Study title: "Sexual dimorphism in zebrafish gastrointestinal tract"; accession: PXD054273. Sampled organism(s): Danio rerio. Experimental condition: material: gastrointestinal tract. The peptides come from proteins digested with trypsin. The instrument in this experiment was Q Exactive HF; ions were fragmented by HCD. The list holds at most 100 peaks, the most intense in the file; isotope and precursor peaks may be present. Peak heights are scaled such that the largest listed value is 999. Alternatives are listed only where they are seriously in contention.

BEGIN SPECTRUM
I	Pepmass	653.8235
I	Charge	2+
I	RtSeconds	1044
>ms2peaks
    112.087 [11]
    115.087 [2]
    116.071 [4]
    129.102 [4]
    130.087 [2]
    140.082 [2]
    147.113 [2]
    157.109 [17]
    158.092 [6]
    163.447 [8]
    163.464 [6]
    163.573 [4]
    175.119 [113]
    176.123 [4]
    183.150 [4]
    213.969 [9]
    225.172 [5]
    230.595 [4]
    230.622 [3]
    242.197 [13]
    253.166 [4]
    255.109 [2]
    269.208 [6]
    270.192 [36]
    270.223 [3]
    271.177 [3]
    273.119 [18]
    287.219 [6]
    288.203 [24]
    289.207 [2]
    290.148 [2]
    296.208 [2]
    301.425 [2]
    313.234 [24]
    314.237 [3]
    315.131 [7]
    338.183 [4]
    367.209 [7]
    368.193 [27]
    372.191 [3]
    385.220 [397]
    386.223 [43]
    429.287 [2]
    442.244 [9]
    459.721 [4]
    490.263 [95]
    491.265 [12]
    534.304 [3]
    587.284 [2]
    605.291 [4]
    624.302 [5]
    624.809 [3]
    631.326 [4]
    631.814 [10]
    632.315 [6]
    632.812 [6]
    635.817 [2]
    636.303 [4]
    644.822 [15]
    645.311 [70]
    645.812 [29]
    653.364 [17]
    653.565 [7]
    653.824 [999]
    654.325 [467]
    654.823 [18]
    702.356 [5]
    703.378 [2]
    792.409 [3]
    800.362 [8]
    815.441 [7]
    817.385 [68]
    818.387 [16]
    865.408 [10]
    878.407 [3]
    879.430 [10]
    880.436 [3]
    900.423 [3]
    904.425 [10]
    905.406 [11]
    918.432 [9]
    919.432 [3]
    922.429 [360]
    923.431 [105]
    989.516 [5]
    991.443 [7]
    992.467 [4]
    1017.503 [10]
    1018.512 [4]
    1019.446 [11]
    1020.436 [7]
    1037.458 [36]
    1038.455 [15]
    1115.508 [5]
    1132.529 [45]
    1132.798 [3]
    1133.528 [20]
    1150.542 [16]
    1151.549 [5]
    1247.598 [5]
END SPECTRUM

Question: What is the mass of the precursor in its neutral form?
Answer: Evaluating 2 × (m/z − 1.00728) gives 1305.632 Da.

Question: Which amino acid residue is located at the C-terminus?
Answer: It is arginine (R).

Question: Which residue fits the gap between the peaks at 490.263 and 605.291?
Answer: The gap comes to 115.028. The residue that fits is aspartate (D), residue mass 115.027.

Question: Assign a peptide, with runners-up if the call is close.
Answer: RLN[Deamidated]GPYDTVDR (99%)

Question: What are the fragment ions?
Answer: 175.119 y1+; 290.148 y2+; 490.263 y4+; 605.291 y5+; 865.408 y7+; 922.429 y8+; 1037.458 y9+; 1150.542 y10+; 270.192 b2+; 385.220 b3+; 442.244 b4+; 702.356 b6+; 817.385 b7+; 918.432 b8+; 459.721 b8++; 1017.503 b9+; 1132.529 b10+; 157.109 y1-H2O+; 158.092 y1-NH3+; 273.119 y2-NH3+; 372.191 y3-NH3+; 587.284 y5-H2O+; 904.425 y8-H2O+; 905.406 y8-NH3+; 1019.446 y9-H2O+; 1020.436 y9-NH3+; 253.166 b2-NH3+; 367.209 b3-H2O+; 368.193 b3-NH3+; 800.362 b7-NH3+; 900.423 b8-H2O+; 1115.508 b10-NH3+; 242.197 a2+; 644.822 parent-H2O++; 645.311 parent-NH3++; 653.824 parent++; 112.087 immonium R-NH3; 176.123 y1+ isotope; 386.223 b3+ isotope; 491.265 y4+ isotope; 645.812 parent-NH3++ isotope; 654.325 parent++ isotope; 654.823 parent++ 2nd isotope; 818.387 b7+ isotope; 919.432 b8+ isotope; 923.431 y8+ isotope; 1018.512 b9+ isotope; 1038.455 y9+ isotope; 1133.528 b10+ isotope; 1151.549 y10+ isotope

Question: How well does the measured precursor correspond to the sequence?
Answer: The deviation from the calculated m/z of 653.8229 is +0.9 ppm.